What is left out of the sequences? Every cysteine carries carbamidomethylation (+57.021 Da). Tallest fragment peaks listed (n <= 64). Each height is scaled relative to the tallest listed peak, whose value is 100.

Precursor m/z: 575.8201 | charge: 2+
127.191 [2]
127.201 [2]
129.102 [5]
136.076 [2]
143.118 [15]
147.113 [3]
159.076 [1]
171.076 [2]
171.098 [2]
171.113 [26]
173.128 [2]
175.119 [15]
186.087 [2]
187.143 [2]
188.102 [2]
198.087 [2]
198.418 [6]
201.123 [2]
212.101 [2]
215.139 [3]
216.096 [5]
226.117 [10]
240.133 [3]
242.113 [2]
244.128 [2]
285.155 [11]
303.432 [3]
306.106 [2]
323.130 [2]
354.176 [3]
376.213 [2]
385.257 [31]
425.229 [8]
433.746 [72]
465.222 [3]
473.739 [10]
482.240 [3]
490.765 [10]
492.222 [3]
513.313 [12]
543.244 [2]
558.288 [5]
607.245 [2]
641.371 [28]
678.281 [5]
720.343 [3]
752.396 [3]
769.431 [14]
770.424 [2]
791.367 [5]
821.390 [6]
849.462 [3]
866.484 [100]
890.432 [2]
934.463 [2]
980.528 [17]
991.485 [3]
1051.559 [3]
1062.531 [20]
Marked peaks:
ion	m/z
y1	175.119
y3	385.257
y4	513.313
y5	641.371
y6	769.431
y7	866.484
y7^2+	433.746
y8	980.528
y8^2+	490.765
y9	1051.559
b2	171.113
b3	285.155
y6-NH3	752.396
y7-NH3	849.462
y7-NH3^2+	425.229
a2	143.118
internal AN	186.087
internal NP	212.101
internal PQ	226.117
internal PQQ	354.176
Top hit: VANPQQQPLR, very high, 99%
PTMs: none
Formula: C49H83N17O15
Precursor mass error: +0.2 ppm
Intensity explained: 74%
Backbone bonds with an ion: 8 of 9
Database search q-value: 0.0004
From protein: AP-1 complex subunit gamma (AP1G1, A0A2B4RGQ6)
Protein positions: 801-810
Residues whose order the peaks leave open: P8-L9

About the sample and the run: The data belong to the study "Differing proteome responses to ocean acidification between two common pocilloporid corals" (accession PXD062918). Sample: Stylophora pistillata. Tissue lysed in 5% SDS buffer with grinding and sonication, reduced (DTT), alkylated (IAA), ethanol-precipitated, digested with trypsin, C18 SPE desalted; label-free LC-MS/MS on Q Exactive HF (P. damicornis) and Orbitrap Fusion Lumos. Sample conditions: material: whole body tissue; treatment: seawater pCO2 ~480 ppm (control); time: 62 days; medium: seawater at 28 C; method: Q Exactive HF, label-free. Peptides were produced with trypsin as the protease. Acquired with HCD fragmentation.